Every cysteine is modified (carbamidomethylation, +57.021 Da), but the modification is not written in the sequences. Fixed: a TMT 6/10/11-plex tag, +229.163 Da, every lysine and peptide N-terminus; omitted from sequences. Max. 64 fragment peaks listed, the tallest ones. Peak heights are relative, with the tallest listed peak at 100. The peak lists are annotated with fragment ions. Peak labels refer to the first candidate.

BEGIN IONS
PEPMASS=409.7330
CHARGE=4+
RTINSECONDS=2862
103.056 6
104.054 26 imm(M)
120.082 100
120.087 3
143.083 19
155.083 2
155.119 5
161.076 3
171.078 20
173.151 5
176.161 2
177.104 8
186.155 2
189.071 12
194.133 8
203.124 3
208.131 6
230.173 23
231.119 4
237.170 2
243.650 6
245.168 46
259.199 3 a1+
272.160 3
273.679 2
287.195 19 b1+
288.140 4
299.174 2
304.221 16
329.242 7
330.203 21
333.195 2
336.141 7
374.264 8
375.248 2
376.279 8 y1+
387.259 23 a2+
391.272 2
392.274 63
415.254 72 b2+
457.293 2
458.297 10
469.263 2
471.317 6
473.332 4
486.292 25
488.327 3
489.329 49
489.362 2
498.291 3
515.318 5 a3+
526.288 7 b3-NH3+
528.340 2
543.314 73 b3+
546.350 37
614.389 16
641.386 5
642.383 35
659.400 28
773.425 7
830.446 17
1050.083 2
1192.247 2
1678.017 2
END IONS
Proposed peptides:
- GQQLVM[Oxidation]M[Oxidation]PNK (80%)
Observed mass: 1634.903 Da

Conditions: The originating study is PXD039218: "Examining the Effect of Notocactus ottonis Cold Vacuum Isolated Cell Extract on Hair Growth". Recorded for this sample: organism: Mus musculus; material: skin; treatment: vehicle (propylene glycol, ethanol, water); time: 1 week; fraction: 4. The digest was prepared with trypsin. How were the spectra acquired? On Q Exactive, using HCD.